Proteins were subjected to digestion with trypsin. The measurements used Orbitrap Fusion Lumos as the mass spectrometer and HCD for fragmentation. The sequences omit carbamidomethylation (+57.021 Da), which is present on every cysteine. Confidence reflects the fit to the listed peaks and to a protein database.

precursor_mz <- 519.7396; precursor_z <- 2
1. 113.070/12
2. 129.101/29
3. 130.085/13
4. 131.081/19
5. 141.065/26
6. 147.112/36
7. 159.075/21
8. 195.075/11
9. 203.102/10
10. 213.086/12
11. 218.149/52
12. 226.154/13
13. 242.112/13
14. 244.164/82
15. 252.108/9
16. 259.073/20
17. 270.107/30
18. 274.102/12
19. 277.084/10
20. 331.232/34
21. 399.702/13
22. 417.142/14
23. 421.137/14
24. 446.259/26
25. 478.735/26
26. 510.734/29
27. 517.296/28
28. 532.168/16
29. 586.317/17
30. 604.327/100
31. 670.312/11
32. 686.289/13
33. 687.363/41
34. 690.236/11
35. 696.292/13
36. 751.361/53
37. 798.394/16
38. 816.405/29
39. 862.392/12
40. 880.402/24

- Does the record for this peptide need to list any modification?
  The answer is yes: oxidation on M4.

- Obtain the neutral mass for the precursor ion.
  Taking the proton mass 1.00728 off the m/z and then multiplying by 2 gives 1037.465 Da.

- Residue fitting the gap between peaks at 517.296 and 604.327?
  gap=87.031; residue=serine (S); residue mass=87.032

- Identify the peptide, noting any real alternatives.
  GTEM[+15.9949]SADIAK [99%]

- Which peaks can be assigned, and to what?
  y6 (604.33); y7 (751.36); y2 (218.15); y7-CH4SO (687.36); y1 (147.11); y3 (331.23); b3-H2O (270.11); y8-CH4SO (816.41); y1-H2O (129.10); prec-H2O^2 (510.73); y5 (517.30); b2-H2O (141.07); y4 (446.26); y8 (880.40); b2 (159.08); internal-EM[+15.9949]-H2O (259.07); a2 (131.08); y6-H2O (586.32); internal-M[+15.9949]SAD (421.14); b4-H2O (417.14); y1-NH3 (130.09); y8-H2O (862.39); internal-SAD (274.10); b7-H2O (690.24); internal-EM[+15.9949] (277.08)

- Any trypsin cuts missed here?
  Count: 0.

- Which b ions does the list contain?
  b2.

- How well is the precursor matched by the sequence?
  The mass error is -5.1 ppm, as the calculated m/z is 519.7422.

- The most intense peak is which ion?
  The ion y6 gives the peak at m/z 604.327; it corresponds to the last 6 residues (SADIAK), charge 1+.